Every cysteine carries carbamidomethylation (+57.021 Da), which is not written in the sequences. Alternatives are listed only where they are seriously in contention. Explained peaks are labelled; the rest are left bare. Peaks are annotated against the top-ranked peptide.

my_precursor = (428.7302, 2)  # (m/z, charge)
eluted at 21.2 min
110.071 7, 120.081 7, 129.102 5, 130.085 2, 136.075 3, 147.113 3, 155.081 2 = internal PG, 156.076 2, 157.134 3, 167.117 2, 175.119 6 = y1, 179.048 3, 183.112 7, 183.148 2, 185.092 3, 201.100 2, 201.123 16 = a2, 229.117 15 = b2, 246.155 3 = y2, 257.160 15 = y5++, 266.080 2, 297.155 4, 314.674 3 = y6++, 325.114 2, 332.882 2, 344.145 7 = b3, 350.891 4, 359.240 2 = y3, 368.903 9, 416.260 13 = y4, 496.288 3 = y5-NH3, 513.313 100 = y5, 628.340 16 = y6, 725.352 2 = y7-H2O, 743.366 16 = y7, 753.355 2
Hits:
1) LDDPGLAR (0.99)
Modified residues: none
Formula: C36H61N11O13
Monoisotopic mass: 855.4450 Da
Mass error: +1.0 ppm
Share of listed intensity explained: 75%
Cleavages seen: 7 of 7
Measured neutral mass: 855.446 Da
Stretches of unproven order: none

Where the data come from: Conditions of this sample: run type: standard; material: synthetic tryptic peptide pool. Which instrument and fragmentation? Orbitrap Fusion ETD and HCD. The sample consists of synthetic peptides.